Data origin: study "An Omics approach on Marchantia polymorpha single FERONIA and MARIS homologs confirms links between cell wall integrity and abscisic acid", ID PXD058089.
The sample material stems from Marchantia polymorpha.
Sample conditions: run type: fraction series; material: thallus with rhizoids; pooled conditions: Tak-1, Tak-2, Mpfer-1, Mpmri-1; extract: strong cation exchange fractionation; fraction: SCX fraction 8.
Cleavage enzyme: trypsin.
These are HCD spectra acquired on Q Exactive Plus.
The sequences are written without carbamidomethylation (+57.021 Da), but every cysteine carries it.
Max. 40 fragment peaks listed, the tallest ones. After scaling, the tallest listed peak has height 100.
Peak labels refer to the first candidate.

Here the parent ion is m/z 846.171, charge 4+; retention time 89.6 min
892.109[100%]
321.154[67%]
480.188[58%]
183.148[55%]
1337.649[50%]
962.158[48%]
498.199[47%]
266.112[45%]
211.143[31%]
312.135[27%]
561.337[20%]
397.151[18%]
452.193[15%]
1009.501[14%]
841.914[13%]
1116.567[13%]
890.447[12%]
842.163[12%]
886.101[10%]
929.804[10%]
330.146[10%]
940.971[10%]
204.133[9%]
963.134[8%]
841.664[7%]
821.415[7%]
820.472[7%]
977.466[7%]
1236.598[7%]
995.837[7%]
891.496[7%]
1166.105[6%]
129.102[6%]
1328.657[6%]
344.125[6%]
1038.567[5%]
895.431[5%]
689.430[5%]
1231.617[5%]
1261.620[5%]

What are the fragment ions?
y23+++ (892.109) | b5-H2O+ (480.188) | int(PL-CO) (183.148) | y23++ (1337.649) | y25+++ (962.158) | b5+ (498.199) | b3+ (266.112) | int(PL) (211.143) | int(PMT-H2O) (312.135) | y5+ (561.337) | b4+ (397.151) | y17++ (1009.501) | y14++ (841.914) | y19++ (1116.567) | y15++ (890.447) | y24+++ (929.804) | int(PMT) (330.146) | y16++ (940.971) | y2+ (204.133) | precursor-H2O++++ (841.664) | y21+++ (821.415) | y7+ (820.472) | y26+++ (995.837) | y20++ (1166.105) | y1-H2O+ (129.102) | y23-H2O++ (1328.657) | int(PDM) (344.125) | y9+ (1038.567) | y6+ (689.430) | y21++ (1231.617)

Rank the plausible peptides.
(pyro)-QGPMTPLPDMVTIHTPKEEEEFAMKPFIGK
Certainty: very strong
Alternative assignments: -

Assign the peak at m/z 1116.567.
The peak at m/z 1116.567 comes from y19++, that is, the last 19 residues (TIHTPKEEEEFAMKPFIGK), charge 2+.

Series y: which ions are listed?
y2, y5, y6, y7, y9, y14, y15, y16, y17, y19, y20, y21, y23, y24, y25 and y26.